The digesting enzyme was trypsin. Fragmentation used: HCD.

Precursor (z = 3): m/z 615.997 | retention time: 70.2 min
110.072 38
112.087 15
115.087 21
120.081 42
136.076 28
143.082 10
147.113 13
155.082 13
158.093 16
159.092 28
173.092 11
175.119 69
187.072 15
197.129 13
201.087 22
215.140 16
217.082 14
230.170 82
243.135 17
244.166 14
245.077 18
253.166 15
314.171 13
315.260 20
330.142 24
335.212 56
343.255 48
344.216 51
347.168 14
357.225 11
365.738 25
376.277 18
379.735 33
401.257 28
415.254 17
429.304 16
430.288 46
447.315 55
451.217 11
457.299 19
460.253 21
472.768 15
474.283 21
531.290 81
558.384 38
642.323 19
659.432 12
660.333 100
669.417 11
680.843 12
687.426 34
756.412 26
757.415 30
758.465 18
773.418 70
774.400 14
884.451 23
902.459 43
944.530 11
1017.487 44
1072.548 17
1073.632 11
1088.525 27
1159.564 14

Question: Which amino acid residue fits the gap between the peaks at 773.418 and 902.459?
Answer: For a gap of 129.041, the match is glutamate (E), with residue mass 129.043.

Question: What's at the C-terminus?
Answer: Aspartate (D).

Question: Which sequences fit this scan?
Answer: ISK(+229.16)EAADELEALRGD (prob. 0.99)

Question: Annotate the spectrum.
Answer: 112.087 -> imm R-NH3; 115.087 -> AA-CO internal; 143.082 -> AA internal; 173.092 -> EA-CO internal; 187.072 -> AD internal; 201.087 -> EA internal; 215.140 -> EL-CO internal; 217.082 -> DE-CO internal; 230.170 -> tag ion; 243.135 -> EL internal; 245.077 -> DE internal; 314.171 -> LEA internal; 330.142 -> y3-NH3; 335.212 -> b4-H2O²⁺; 344.216 -> b4²⁺; 347.168 -> y3; 379.735 -> b5²⁺; 415.254 -> b6²⁺; 460.253 -> y4; 472.768 -> b7²⁺; 531.290 -> y5; 558.384 -> b3; 642.323 -> y6-H2O; 659.432 -> a4; 660.333 -> y6; 669.417 -> b4-H2O; 687.426 -> b4; 758.465 -> b5; 773.418 -> y7; 884.451 -> y8-H2O; 902.459 -> y8; 944.530 -> b7; 1017.487 -> y9; 1088.525 -> y10; 1159.564 -> y11

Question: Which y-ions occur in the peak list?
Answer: y3, y4, y5, y6, y7, y8, y9, y10 and y11.

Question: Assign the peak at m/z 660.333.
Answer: The peak at m/z 660.333 is y6: the last 6 residues (EALRGD), charge 1+.

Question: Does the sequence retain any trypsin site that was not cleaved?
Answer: The sequence shows 2: after K3 and R13.